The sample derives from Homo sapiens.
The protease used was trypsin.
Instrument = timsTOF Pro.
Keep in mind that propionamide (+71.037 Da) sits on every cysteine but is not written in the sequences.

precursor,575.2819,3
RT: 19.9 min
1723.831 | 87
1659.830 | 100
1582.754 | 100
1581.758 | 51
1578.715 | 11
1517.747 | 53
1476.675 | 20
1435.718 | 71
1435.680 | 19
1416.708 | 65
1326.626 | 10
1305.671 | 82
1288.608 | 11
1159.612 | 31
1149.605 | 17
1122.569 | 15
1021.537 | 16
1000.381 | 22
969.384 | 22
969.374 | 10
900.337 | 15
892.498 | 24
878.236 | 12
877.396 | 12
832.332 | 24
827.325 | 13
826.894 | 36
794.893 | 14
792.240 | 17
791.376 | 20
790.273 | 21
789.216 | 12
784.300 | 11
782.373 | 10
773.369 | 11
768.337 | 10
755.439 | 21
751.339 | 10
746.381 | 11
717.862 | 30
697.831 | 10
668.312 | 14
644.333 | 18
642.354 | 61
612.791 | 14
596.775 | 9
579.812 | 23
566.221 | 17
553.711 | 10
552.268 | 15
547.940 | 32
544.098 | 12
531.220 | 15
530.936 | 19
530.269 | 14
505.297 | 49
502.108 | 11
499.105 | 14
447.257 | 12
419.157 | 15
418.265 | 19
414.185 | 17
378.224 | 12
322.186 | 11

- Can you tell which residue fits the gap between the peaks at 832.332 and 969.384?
  Here the gap is 137.052, a match for histidine (H) with its residue mass of 137.059.

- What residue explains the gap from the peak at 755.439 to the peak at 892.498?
  The gap amounts to 137.059; the matching residue is histidine (H) at residue mass 137.059.

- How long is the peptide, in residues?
  A total of 15 residues.

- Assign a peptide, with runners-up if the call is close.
  AAM(+15.99)EFHEHLHSIGTK
ID confidence: very high, 99%

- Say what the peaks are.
    1305.671 y11
  1416.708 y12-H2O
  642.354 y6
  1517.747 y13-CH4SO
  1581.758 y13
  505.297 y5
  826.894 y14^2
  717.862 y12^2
  832.332 b7
  892.498 y8
  579.812 y10^2
  969.384 b8
  755.439 y7
  1476.675 b13
  791.376 y13^2
  418.265 y4
  644.333 y11-H2O^2
  566.221 b5
  1021.537 y9
  419.157 b4
  794.893 y14-CH4SO^2
  378.224 y7^2
  782.373 y13-H2O^2

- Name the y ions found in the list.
  y4, y5, y6, y7, y8, y9, y10, y11, y12, y13 and y14.

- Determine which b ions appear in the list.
  b4, b5, b7, b8 and b13.